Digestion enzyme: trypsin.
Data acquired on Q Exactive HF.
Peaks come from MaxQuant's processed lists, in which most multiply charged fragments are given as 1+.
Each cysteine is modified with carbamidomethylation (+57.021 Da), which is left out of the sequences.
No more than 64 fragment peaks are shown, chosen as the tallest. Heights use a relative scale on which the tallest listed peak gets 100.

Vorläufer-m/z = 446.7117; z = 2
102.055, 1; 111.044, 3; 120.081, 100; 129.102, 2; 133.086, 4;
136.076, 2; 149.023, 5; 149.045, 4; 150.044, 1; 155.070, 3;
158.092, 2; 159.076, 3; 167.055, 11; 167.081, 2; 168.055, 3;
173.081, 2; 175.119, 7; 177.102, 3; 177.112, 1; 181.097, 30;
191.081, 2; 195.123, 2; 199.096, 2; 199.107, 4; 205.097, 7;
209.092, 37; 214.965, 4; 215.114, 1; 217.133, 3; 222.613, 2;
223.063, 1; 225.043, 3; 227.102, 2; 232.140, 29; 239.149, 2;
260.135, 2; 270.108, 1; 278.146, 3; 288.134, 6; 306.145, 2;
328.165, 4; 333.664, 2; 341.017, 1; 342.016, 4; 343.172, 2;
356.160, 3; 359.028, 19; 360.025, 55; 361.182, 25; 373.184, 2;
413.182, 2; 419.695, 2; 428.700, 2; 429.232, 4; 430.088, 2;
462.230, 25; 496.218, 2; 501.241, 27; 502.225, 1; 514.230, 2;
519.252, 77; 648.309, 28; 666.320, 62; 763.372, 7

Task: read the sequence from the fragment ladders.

Precursor: m/z 446.7117; charge: 2+; neutral mass: 891.409 Da.

y series, read from the C-terminus, beginning at water plus a proton (19.018):
y1 175.119: +156.101 = R
y2 232.140: +57.021 = G
y3 361.182: +129.042 = E
y4 462.230: +101.048 = T
y5 519.252: +57.022 = G
y6 666.320: +147.068 = F
y7 763.372: +97.052 = P
The gap from the last y ion to the whole peptide (MH+) is 129.04, which corresponds to E

Sequence matched: EPFGTEGR (theoretical mass 891.409 Da).

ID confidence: firm
Peak identities: a1 (102.06); F immonium (120.08); y1-NH3 (158.09); internal GT (159.08); y1 (175.12); internal FG-CO (177.10); a2 (199.11); internal FG (205.10); b2-H2O (209.09); y2-NH3 (215.11); y4-H2O(2+) (222.61); b2 (227.10); y2 (232.14); internal FGT-H2O (288.13); internal FGT (306.15); y6(2+) (333.66); y3-H2O (343.17); b3-H2O (356.16); y3 (361.18); y7-H2O(2+) (373.18); b4-H2O (413.18); y4 (462.23); y5-H2O (501.24); y5-NH3 (502.23); b5-H2O (514.23); y5 (519.25); y6-H2O (648.31); y6 (666.32); y7 (763.37)